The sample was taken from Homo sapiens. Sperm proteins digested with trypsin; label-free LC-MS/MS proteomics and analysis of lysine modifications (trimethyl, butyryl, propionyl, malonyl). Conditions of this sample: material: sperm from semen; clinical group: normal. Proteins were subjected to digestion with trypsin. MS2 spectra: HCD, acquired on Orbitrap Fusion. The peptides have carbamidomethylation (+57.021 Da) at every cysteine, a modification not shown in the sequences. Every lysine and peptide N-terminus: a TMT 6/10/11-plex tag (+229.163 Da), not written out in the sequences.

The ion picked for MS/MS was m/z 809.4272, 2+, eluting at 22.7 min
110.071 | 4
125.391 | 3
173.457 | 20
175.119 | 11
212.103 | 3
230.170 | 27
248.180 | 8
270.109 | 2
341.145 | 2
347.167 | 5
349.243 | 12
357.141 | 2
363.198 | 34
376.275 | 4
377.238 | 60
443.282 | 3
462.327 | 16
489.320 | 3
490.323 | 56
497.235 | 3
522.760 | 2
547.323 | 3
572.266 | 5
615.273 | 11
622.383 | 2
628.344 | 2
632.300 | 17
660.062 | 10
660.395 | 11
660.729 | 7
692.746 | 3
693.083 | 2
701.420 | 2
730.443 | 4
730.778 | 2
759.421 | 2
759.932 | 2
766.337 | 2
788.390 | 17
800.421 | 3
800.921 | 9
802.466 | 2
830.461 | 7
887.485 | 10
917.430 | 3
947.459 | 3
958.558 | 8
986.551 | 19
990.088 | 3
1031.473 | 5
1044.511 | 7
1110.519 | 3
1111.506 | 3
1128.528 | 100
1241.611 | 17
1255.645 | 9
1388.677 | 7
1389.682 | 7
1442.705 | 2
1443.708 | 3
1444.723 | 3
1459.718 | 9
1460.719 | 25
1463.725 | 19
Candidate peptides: {"FIPNEGVPGDSTR": 0.99}
Monoisotopic mass: 1616.8361 Da
Matched intensity: 69%
Cleavages seen: 9 of 12
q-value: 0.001
Organism: Homo sapiens
Precursor neutral mass: 1616.840 Da
Order not shown by the fragments: P8-D10, S11-T12
Interpreted peaks: 175.119: y1, 212.103: int. PN, 230.170: intact tag, 270.109: int. PGD, 341.145: int. PNE, 349.243: a1, 357.141: int. PGDS, 363.198: y3, 377.238: b1, 462.327: a2, 490.323: b2, 497.235: int. PNEGV, 615.273: y6-NH3, 632.300: y6, 701.420: b4, 788.390: y8, 800.421: parent-H2O++, 802.466: a5, 830.461: b5, 887.485: b6, 917.430: y9, 958.558: a7, 986.551: b7, 1031.473: y10, 1110.519: y11-H2O, 1111.506: y11-NH3, 1128.528: y11, 1241.611: y12, 1255.645: b10